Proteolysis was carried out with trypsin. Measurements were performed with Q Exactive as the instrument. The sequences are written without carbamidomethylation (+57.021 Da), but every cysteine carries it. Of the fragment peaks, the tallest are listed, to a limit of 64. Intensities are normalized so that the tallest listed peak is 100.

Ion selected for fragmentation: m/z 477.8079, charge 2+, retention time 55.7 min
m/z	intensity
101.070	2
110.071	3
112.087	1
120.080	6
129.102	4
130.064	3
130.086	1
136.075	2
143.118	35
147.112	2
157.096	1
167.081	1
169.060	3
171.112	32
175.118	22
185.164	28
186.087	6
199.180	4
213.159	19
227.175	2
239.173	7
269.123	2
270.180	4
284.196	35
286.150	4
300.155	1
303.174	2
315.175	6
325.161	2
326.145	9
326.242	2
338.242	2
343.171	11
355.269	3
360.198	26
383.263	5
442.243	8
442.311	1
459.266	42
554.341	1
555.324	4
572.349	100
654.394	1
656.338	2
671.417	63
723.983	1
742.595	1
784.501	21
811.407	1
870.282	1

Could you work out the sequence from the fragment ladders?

Precursor (2+) at m/z 477.8079: neutral mass 953.601 Da.

y ions: C-terminus first, starting mass water plus a proton (19.018):
y1 175.118: +156.100 = R
y2 303.174: +128.056 = Q
y3 360.198: +57.024 = G
y4 459.266: +99.068 = V
y5 572.349: +113.083 = L/I
y6 671.417: +99.068 = V
y7 784.501: +113.084 = L/I
The last y ion falls 170.11 short of MH+, which corresponds to a mass that would fit A + V, or G + L/I

b-ion series, N-terminus onward, starting at 1.007 (a proton):
b2 171.112: +170.105 = a mass that would fit A + V, or G + L/I
b3 284.196: +113.084 = L/I
b4 383.263: +99.067 = V

Partial sequence: [170.105 Da]LVLVGQR. I and L are not distinguished.

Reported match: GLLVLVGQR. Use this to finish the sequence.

GL weighs 170.106, for the gap of 170.105.
Whole peptide: calculated 953.602 Da, measured 953.601.

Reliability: almost certain, 99%
Assignments:
  175.12 y1
  303.17 y2
  360.20 y3
  459.27 y4
  572.35 y5
  671.42 y6
  784.50 y7
  171.11 b2
  284.20 b3
  383.26 b4
  286.15 y2-NH3
  343.17 y3-NH3
  442.24 y4-NH3
  555.32 y5-NH3
  654.39 y6-NH3
  143.12 a2
  355.27 a4
  129.10 internal VG-CO
  157.10 internal VG
  185.16 internal LV-CO
  186.09 internal GQ
  199.18 internal LL-CO
  213.16 internal LV
  227.18 internal LL
  270.18 internal LVG
  326.24 internal LLV
  101.07 imm(Q)
  112.09 imm(R-NH3)